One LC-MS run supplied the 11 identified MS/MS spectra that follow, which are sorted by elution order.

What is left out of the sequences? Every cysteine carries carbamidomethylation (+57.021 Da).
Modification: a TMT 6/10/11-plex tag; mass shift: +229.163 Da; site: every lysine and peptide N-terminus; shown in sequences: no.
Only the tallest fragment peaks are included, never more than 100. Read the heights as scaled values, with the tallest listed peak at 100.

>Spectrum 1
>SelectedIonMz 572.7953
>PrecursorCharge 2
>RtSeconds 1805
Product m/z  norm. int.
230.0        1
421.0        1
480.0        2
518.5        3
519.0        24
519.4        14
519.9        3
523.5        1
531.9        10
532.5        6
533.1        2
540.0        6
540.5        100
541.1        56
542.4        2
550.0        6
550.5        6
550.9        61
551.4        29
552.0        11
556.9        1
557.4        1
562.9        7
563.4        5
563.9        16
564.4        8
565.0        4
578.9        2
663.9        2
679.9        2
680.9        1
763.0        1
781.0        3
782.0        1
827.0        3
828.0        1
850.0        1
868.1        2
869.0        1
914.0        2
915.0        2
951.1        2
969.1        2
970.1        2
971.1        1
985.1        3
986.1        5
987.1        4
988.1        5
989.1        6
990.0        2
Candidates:
1. SYTPEYR (confidence 90%)
Formula: C49[13C]4H78N11[15N]O16
Protein match: Transformer-2 protein homolog alpha (TRA2A, Q13595)
Taxon: Homo sapiens
Measured neutral mass: 1143.576 Da
Annotated peaks:
| m/z | ion |
|---|---|
| 563.9 | precursor-H2O++ |
| 563.4 | b3-H2O |

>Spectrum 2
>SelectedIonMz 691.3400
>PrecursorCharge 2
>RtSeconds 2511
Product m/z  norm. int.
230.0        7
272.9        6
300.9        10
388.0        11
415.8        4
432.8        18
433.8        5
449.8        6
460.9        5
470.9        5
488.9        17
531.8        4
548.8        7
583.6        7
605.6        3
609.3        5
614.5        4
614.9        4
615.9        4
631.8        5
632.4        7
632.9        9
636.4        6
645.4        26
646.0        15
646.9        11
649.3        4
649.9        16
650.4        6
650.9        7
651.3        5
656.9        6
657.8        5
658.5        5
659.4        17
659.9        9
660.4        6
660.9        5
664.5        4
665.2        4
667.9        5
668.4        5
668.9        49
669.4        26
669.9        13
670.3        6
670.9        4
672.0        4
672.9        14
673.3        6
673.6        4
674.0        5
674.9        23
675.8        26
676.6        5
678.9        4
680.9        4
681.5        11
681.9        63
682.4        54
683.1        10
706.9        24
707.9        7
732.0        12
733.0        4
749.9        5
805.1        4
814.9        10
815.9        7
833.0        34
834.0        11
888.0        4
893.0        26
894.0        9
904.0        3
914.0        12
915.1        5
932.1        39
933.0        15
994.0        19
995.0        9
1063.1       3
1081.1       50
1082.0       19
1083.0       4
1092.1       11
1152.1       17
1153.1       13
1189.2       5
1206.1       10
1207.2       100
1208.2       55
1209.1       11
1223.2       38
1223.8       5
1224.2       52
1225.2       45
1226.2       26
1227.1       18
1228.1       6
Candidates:
1. ASTWGTVCDR (confidence 99%)
Formula: C55[13C]4H93N16[15N]O19S
Protein match: Lysyl oxidase homolog 3 (LOXL3, P58215)
Taxon: Homo sapiens
Measured neutral mass: 1380.665 Da
Annotated peaks:
| m/z | ion |
|---|---|
| 1207.2 | b9 |
| 681.9 | precursor-H2O++ |
| 1208.2 | b9 iso1 |
| 1081.1 | y9 |
| 932.1 | b7 |
| 833.0 | b6 |
| 893.0 | y7 |
| 706.9 | y6 |
| 674.9 | b4 |
| 1082.0 | y9 iso1 |
| 994.0 | y8 |
| 432.8 | y3-NH3 |
| 488.9 | b3 |
| 649.9 | y5 |
| 933.0 | b7 iso1 |
| 732.0 | b5 |
| 914.0 | b7-H2O |
| 834.0 | b6 iso1 |
| 1092.1 | b8 |
| 388.0 | b2 |
| 814.9 | b6-H2O |
| 300.9 | b1 |
| 632.9 | y5-NH3 |
| 894.0 | y7 iso1 |
| 995.0 | y8 iso1 |
| 707.9 | y6 iso1 |
| 548.8 | y4 |
| 815.9 | b6-H2O iso1 |
| 449.8 | y3 |
| 915.1 | b7-H2O iso1 |
| 470.9 | b3-H2O |
| 433.8 | y3-NH3 iso1 |
| 1189.2 | b9-H2O |
| 460.9 | a3 |
| 805.1 | a6 |
| 733.0 | b5 iso1 |
| 1063.1 | y9-H2O |

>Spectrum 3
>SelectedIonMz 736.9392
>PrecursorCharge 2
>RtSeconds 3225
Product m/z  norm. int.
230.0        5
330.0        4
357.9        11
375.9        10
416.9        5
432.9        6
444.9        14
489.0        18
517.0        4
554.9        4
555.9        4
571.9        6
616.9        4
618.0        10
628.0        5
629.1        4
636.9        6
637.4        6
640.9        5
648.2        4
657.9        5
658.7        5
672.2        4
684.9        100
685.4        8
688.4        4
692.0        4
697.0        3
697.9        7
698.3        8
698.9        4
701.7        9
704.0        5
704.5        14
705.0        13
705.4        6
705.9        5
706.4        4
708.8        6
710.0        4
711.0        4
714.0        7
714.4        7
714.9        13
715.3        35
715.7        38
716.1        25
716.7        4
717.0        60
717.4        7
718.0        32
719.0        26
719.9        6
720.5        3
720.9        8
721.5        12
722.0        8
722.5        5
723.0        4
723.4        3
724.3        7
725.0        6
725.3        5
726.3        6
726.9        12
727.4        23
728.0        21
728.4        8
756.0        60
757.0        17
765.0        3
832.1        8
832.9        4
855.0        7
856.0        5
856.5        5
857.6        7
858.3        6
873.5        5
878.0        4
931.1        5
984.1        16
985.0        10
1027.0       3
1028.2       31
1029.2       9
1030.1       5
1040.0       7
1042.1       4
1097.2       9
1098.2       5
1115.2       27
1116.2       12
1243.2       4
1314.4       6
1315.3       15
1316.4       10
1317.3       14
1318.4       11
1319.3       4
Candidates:
1. QSPVDVELK (confidence 98%)
Formula: C60[13C]8H115N13[15N]2O20
Protein match: Carbonic anhydrase-related protein 11 (CA11, O75493)
Taxon: Homo sapiens
Measured neutral mass: 1471.864 Da
Annotated peaks:
| m/z | ion |
|---|---|
| 717.0 | y4 |
| 756.0 | b5 |
| 1028.2 | y7 |
| 1115.2 | y8 |
| 727.4 | precursor-H2O++ |
| 489.0 | y2 |
| 757.0 | b5 iso1 |
| 984.1 | b7 |
| 444.9 | b2 |
| 1116.2 | y8 iso1 |
| 357.9 | b1 |
| 375.9 | y1 |
| 618.0 | y3 |
| 985.0 | b7 iso1 |
| 1029.2 | y7 iso1 |
| 1097.2 | b8 |
| 832.1 | y5 |
| 416.9 | a2 |
| 931.1 | y6 |
| 640.9 | b4 |
| 832.9 | y5 iso1 |

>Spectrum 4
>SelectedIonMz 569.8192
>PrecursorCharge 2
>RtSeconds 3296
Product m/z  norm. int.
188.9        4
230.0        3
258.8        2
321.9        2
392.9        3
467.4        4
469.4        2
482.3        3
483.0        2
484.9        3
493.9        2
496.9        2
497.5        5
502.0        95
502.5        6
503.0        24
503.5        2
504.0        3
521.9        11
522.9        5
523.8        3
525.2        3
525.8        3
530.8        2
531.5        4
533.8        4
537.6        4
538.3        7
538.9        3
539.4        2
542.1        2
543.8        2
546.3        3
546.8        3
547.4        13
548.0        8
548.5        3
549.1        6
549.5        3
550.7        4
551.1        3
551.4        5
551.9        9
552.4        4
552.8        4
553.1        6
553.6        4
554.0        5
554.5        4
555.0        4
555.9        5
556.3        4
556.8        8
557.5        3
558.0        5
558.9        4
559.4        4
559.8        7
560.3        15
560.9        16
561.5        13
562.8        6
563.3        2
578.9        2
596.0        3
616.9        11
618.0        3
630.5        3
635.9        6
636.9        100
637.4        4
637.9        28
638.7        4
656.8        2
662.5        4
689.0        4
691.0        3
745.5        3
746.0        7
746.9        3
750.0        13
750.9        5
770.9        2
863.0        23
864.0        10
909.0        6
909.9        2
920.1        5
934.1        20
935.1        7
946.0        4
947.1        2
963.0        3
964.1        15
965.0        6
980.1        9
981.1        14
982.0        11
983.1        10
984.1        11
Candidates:
1. YEDLLTR (confidence 90%)
Formula: C48[13C]4H84N11[15N]O16
Protein match: Growth/differentiation factor 15 (GDF15, Q99988)
Taxon: Homo sapiens
Measured neutral mass: 1137.624 Da
Annotated peaks:
| m/z | ion |
|---|---|
| 636.9 | b3 |
| 502.0 | y4 |
| 863.0 | b5 |
| 560.3 | precursor-H2O++ |
| 964.1 | b6 |
| 750.0 | b4 |
| 521.9 | b2 |
| 616.9 | y5 |
| 864.0 | b5 iso1 |
| 746.0 | y6 |
| 965.0 | b6 iso1 |
| 750.9 | b4 iso1 |
| 746.9 | y6 iso1 |
| 618.0 | y5 iso1 |
| 392.9 | b1 |
| 484.9 | y4-NH3 |
| 493.9 | a2 |

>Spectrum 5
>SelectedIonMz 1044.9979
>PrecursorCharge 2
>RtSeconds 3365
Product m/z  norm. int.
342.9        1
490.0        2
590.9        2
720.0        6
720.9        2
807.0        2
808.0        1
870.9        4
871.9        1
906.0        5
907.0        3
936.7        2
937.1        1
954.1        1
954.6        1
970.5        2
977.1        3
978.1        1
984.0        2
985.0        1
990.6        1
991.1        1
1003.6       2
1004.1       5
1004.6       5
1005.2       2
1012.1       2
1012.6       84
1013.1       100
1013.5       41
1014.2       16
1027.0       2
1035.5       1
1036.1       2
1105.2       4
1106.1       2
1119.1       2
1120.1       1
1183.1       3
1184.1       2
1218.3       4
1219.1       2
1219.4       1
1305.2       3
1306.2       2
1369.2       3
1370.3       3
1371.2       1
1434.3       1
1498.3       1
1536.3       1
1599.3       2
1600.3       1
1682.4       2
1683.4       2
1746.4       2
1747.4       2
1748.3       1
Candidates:
1. IFTEGEAQISQM(ox)CSSR (confidence 90%)
Formula: C83[13C]4H142N23[15N]O31S2
Protein match: Chordin-like protein 1 (CHRDL1, Q9BU40)
Taxon: Homo sapiens
Measured neutral mass: 2087.981 Da
Annotated peaks:
| m/z | ion |
|---|---|
| 720.0 | b4 |
| 906.0 | b6 |
| 1218.3 | b9 |
| 870.9 | y7 |
| 1105.2 | b8 |
| 1369.2 | y12 |
| 1305.2 | b10 |
| 1183.1 | y10 |
| 977.1 | b7 |
| 1370.3 | y12 iso1 |
| 907.0 | b6 iso1 |
| 1746.4 | y15 |
| 984.0 | y8 |
| 1106.1 | b8 iso1 |
| 1747.4 | y15 iso1 |
| 1306.2 | b10 iso1 |
| 720.9 | b4 iso1 |
| 1219.1 | b9 iso1 |
| 490.0 | b2 |
| 1184.1 | y10 iso1 |
| 978.1 | b7 iso1 |
| 985.0 | y8 iso1 |
| 871.9 | y7 iso1 |

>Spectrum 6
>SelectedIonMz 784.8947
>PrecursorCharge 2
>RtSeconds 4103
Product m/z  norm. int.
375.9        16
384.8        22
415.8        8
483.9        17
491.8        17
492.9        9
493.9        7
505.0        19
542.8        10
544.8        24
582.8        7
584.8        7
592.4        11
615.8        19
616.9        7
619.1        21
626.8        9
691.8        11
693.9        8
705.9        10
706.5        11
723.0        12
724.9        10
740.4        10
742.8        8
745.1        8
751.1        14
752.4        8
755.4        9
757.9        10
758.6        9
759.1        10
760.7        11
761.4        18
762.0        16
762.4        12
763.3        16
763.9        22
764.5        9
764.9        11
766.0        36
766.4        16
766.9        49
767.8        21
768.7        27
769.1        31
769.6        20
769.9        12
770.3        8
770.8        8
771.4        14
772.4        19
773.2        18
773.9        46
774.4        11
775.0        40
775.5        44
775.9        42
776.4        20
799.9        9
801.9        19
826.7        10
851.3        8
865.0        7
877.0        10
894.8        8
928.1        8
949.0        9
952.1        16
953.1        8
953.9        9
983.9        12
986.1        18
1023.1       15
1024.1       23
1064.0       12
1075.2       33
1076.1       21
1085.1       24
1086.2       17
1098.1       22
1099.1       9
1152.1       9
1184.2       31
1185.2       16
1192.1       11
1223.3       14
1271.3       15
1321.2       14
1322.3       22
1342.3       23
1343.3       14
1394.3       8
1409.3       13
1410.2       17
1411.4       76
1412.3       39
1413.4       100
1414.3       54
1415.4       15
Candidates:
1. WECPFDEK (confidence 90%)
Formula: C66[13C]8H107N13[15N]2O20S
Protein match: Dynein axonemal heavy chain 12 (DNAH12, Q6ZR08)
Taxon: Homo sapiens
Measured neutral mass: 1567.775 Da
Annotated peaks:
| m/z | ion |
|---|---|
| 766.9 | y4 |
| 775.5 | precursor-H2O++ |
| 544.8 | b2 |
| 1024.1 | y6 |
| 767.8 | y4 iso1 |
| 801.9 | b4 |
| 505.0 | y2 |
| 375.9 | y1 |
| 1064.0 | b6 |
| 949.0 | b5 |
| 415.8 | b1 |

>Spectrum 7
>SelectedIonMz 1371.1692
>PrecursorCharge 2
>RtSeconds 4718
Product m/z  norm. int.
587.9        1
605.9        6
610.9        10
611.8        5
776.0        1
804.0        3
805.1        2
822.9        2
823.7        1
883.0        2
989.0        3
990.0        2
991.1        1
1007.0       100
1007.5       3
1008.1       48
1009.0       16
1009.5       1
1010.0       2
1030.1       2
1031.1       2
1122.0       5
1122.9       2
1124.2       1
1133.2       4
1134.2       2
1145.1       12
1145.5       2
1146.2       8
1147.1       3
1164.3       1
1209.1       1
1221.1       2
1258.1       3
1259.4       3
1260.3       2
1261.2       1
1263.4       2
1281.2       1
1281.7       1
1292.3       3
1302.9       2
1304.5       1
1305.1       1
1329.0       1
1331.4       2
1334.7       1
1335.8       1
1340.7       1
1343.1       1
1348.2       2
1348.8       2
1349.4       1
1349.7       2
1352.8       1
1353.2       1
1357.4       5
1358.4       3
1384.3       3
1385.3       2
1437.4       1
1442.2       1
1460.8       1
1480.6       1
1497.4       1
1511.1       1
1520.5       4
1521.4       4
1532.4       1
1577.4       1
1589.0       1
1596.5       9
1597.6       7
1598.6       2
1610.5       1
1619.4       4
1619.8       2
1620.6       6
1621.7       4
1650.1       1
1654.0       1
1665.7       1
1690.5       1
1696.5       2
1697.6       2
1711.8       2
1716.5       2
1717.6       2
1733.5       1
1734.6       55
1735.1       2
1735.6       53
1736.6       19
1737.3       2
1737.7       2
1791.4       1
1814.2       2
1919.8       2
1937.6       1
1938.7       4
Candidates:
1. FTQPTPEDLVYVDPSPDYCLR (confidence 90%)
Formula: C121[13C]4H186N27[15N]O39S
Protein match: Protein Wnt-5b (WNT5B, Q9H1J7)
Taxon: Homo sapiens
Measured neutral mass: 2740.324 Da
Annotated peaks:
| m/z | ion |
|---|---|
| 1007.0 | y8 |
| 1734.6 | b13 |
| 1145.1 | b8 |
| 610.9 | y4 |
| 1596.5 | y13 |
| 1597.6 | y13 iso1 |
| 605.9 | b3 |
| 1357.4 | b10 |
| 1122.0 | y9 |
| 611.8 | y4 iso1 |
| 1619.4 | b12 |
| 1520.5 | b11 |
| 1521.4 | b11 iso1 |
| 989.0 | y8-H2O |
| 1384.3 | y11 |
| 1358.4 | b10 iso1 |
| 804.0 | b5 |
| 1221.1 | y10 |
| 990.0 | y8-H2O iso1 |
| 1385.3 | y11 iso1 |
| 1122.9 | y9 iso1 |

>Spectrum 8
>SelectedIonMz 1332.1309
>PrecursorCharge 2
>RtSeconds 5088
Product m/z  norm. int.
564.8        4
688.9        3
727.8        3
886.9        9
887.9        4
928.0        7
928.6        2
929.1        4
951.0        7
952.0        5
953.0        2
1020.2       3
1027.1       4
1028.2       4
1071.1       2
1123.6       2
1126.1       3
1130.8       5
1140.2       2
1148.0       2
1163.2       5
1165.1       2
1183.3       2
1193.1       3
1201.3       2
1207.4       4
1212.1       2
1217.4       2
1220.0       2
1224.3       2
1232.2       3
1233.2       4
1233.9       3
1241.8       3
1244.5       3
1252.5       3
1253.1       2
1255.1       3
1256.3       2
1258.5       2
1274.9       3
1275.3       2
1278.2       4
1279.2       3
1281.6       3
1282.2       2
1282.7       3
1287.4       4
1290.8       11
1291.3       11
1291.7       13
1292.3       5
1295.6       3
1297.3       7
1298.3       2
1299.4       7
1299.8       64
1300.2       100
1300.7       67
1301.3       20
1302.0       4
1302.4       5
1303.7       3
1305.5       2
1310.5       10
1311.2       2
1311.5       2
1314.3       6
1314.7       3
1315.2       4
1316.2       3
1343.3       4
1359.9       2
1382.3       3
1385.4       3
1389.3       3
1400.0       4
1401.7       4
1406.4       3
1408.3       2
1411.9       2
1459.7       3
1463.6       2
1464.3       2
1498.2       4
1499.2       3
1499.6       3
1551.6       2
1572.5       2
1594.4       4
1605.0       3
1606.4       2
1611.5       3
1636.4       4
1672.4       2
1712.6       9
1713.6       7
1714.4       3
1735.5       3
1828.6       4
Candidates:
1. GCIEM(ox)DTLNEEVVSLYNFER (confidence 90%)
Formula: C111[13C]4H180N27[15N]O40S2
Protein match: Laminin subunit alpha-5 (LAMA5, O15230)
Taxon: Homo sapiens
Measured neutral mass: 2662.247 Da
Annotated peaks:
| m/z | ion |
|---|---|
| 1712.6 | y14 |
| 951.0 | b6 |
| 1713.6 | y14 iso1 |
| 928.0 | y7 |
| 952.0 | b6 iso1 |
| 1498.2 | y12 |
| 1636.4 | b12 |
| 1027.1 | y8 |
| 564.8 | y4 |
| 1594.4 | y13-NH3 |
| 1499.2 | y12 iso1 |
| 727.8 | y5 |
| 1735.5 | b13 |
| 1611.5 | y13 |
| 1126.1 | y9 |
| 688.9 | b4 |
| 1165.1 | b8 |
| 1408.3 | b10 |

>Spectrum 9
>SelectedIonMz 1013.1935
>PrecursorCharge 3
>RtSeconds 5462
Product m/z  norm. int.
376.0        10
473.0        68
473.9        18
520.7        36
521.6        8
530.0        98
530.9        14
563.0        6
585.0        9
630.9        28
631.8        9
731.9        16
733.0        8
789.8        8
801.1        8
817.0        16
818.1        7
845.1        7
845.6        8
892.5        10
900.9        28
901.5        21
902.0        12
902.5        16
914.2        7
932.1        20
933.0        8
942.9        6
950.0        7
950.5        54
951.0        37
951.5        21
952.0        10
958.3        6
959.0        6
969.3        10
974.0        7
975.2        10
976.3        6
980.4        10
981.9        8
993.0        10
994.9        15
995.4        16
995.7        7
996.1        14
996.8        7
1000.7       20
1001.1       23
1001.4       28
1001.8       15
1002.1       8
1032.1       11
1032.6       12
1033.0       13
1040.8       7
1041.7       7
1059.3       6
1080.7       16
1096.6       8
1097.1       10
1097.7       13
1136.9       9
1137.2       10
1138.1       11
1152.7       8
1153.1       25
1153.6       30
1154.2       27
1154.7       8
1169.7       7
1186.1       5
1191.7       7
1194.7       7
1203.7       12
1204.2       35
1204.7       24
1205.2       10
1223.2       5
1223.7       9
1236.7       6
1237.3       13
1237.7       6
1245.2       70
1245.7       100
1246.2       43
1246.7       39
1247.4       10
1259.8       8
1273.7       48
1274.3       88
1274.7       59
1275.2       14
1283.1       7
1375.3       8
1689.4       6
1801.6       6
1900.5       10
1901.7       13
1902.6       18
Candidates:
1. ELLTMDPDTEDAQLVYEITTGPK (confidence 90%)
Formula: C128[13C]8H219N27[15N]2O46S
Protein match: Extracellular matrix organizing protein FRAS1 (FRAS1, Q86XX4)
Taxon: Homo sapiens
Measured neutral mass: 3036.559 Da
Annotated peaks:
| m/z | ion |
|---|---|
| 530.0 | y3 |
| 1245.2 | b9 |
| 473.0 | y2 |
| 950.5 | b15++ |
| 1273.7 | b21-H2O++ |
| 1204.2 | b19++ |
| 1153.6 | b18++ |
| 630.9 | y4 |
| 901.5 | b14++ |
| 932.1 | b6 |
| 473.9 | y2 iso1 |
| 530.9 | y3 iso1 |
| 1901.7 | b15 iso1 |
| 1032.6 | b16++ |
| 1137.2 | y8 |
| 376.0 | y1 |
| 1097.1 | b17++ |
| 1900.5 | b15 |
| 585.0 | b3 |
| 631.8 | y4 iso1 |
| 933.0 | b6 iso1 |
| 1194.7 | b19-H2O++ |
| 914.2 | b6-H2O |
| 1801.6 | b14 |

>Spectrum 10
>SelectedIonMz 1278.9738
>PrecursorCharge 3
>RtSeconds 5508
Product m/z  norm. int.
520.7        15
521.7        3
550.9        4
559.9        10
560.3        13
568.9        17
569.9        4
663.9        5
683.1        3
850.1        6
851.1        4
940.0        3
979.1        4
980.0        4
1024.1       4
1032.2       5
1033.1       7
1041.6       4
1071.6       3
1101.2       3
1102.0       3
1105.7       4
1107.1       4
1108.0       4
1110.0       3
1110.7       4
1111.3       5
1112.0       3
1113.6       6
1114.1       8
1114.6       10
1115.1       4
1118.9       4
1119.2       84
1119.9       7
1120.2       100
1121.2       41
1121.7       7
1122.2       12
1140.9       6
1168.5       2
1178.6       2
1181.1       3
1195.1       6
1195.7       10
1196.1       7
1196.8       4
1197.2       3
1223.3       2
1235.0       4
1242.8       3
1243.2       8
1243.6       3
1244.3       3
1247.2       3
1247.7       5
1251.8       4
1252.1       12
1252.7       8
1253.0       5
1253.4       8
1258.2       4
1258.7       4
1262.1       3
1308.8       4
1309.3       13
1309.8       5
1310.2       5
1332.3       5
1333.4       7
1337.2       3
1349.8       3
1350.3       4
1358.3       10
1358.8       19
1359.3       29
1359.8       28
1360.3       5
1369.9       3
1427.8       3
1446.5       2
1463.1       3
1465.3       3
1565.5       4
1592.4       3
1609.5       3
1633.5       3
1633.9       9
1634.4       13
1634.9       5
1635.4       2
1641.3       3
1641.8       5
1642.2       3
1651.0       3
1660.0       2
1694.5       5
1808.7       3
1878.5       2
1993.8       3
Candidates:
1. ATVYSVEQDNDLELADAYYLGGVPPDQLPPSLR (confidence 90%)
Formula: C169[13C]4H265N40[15N]O57
Protein match: Laminin subunit alpha-5 (LAMA5, O15230)
Taxon: Homo sapiens
Measured neutral mass: 3833.900 Da
Annotated peaks:
| m/z | ion |
|---|---|
| 1119.2 | y10 |
| 1358.8 | b23++ |
| 568.9 | y5 |
| 560.3 | y10++ |
| 1309.3 | b22++ |
| 1252.1 | b20++ |
| 1195.7 | b19++ |
| 1633.9 | b28++ |
| 850.1 | b6 |
| 1332.3 | y13 |
| 569.9 | y5 iso1 |

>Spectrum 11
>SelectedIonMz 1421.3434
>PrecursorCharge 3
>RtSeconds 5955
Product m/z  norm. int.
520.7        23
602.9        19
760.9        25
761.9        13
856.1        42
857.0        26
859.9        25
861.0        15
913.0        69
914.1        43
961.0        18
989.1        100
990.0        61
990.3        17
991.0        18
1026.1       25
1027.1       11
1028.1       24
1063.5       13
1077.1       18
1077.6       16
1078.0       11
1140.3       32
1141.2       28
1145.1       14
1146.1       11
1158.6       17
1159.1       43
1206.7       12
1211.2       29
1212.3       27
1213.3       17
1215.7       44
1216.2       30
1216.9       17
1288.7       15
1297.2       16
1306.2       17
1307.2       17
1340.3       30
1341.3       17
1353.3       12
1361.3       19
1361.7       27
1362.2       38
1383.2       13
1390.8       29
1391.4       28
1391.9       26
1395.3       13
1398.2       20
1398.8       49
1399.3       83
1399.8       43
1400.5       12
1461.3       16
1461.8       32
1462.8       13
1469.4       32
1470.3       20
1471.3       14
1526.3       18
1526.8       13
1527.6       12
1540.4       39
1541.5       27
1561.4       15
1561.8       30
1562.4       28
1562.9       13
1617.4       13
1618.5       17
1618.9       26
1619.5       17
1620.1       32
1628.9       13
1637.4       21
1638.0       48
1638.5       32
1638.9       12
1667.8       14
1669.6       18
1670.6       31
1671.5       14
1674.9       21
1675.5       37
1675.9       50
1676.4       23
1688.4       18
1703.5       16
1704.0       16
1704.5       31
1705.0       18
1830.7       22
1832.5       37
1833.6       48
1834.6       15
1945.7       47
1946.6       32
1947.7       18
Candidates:
1. QCNEVEPGYYFATLDHYLYEAEEANLGPGVSIVER (confidence 90%)
Formula: C188[13C]4H282N45[15N]O62S
Protein match: Laminin subunit beta-1 (LAMB1, P07942)
Taxon: Homo sapiens
Measured neutral mass: 4261.008 Da
Annotated peaks:
| m/z | ion |
|---|---|
| 989.1 | b6 |
| 913.0 | y9 |
| 990.0 | b6 iso1 |
| 1833.6 | y17 iso1 |
| 1945.7 | y18 |
| 1215.7 | b18++ |
| 914.1 | y9 iso1 |
| 1159.1 | b17++ |
| 856.1 | y8 |
| 1540.4 | y15 |
| 1675.5 | b26++ |
| 1832.5 | y17 |
| 1469.4 | y14 |
| 1461.8 | b22++ |
| 1946.6 | y18 iso1 |
| 1140.3 | y11 |
| 1340.3 | y13 |
| 1561.8 | b24++ |
| 1141.2 | y11 iso1 |
| 1541.5 | y15 iso1 |
| 1618.9 | b25++ |
| 857.0 | y8 iso1 |
| 1026.1 | y10 |
| 1637.4 | y29++ |
| 1470.3 | y14 iso1 |
| 1361.3 | b20++ |
| 602.9 | y5 |
| 1077.1 | b16++ |
| 1526.3 | b23++ |
| 1669.6 | y16 |
| 1307.2 | b9 iso1 |
| 1341.3 | y13 iso1 |
| 1306.2 | b9 |
| 1704.0 | b27++ |
| 1027.1 | y10 iso1 |

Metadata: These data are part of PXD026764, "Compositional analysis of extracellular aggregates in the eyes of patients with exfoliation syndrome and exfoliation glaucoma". Sample from Homo sapiens. Lens capsule and aqueous humor from cataract surgery patients with exfoliation syndrome or exfoliation glaucoma were compared with cataract controls using TMT proteomics. The aim was to define the composition of exfoliation material and find biomarkers. Sample conditions: material: lens capsule; fraction: 21% acetonitrile elution step. Proteins were subjected to digestion with trypsin. Precursors were fragmented using CID; instrument: Orbitrap Fusion. Low-resolution MS/MS; allow 0.5 m/z on fragment masses.